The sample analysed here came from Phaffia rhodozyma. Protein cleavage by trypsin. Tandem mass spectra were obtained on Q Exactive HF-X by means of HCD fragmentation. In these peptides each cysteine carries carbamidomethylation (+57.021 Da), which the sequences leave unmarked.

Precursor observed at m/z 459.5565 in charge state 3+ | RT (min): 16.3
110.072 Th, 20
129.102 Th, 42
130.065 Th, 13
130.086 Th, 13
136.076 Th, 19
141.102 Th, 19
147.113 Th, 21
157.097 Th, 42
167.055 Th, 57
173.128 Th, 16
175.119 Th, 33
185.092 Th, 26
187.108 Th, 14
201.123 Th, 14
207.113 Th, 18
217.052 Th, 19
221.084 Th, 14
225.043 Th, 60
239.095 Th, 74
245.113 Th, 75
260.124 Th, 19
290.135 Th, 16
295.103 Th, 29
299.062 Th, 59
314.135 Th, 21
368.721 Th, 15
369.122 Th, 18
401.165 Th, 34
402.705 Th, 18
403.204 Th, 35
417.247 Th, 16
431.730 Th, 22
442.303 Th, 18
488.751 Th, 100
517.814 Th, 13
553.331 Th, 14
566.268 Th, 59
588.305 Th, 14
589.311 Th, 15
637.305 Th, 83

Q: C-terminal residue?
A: Residue: arginine (R).

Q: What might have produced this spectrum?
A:
1. SPTDPK[GG]AYNNR	99%

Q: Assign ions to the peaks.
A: y(1) 175.12, y(3) 403.20, y(4) 566.27, y(5) 637.31, y(7)++ 488.75, b(2) 185.09, b(4) 401.17, a(2) 157.10, int PTD 314.14, Imm-Y 136.08

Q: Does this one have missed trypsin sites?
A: It has none.

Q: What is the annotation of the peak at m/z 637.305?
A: m/z 637.305 is due to y(5), that is, the last 5 residues (AYNNR), charge 1+.